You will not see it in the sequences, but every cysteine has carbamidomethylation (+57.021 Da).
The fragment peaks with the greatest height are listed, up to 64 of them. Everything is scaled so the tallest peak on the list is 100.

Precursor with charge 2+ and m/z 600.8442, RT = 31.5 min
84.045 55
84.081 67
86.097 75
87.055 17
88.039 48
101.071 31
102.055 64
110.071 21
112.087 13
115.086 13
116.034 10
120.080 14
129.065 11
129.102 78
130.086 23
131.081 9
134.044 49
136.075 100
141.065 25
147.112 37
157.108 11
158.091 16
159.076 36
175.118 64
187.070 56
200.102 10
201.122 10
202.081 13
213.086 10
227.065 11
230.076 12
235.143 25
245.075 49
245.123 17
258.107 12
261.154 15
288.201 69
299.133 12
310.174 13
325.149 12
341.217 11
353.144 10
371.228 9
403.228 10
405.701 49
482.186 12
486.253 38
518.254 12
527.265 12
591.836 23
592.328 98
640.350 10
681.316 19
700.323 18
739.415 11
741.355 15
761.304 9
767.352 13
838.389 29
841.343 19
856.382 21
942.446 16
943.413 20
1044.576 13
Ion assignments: y1 = 175.118, y10 = 1044.576, b5 = 527.265, b6 = 640.350, b7 = 739.415, y1-H2O = 157.108, y1-NH3 = 158.091, y2-NH3 = 245.123, parent-H2O(2+) = 591.836, parent-NH3(2+) = 592.328, immonium Q-NH3 = 84.045, immonium L/I = 86.097, immonium N = 87.055, immonium Q = 101.071, immonium R-NH3 = 112.087
Sequence: RGNAQIVSLSR [almost certain, 99%]
Monoisotopic mass: 1199.6735 Da | Explained intensity: 27% | Neutral mass: 1199.674 Da | Order taken from the database: G2-Q5, S8-S10

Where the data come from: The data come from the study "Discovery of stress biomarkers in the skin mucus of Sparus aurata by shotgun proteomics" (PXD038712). The sample is from Sparus aurata. Recorded for this sample: material: skin mucus; treatment: hypoxia. Peptides were generated by digestion with trypsin. These spectra were measured on Q Exactive.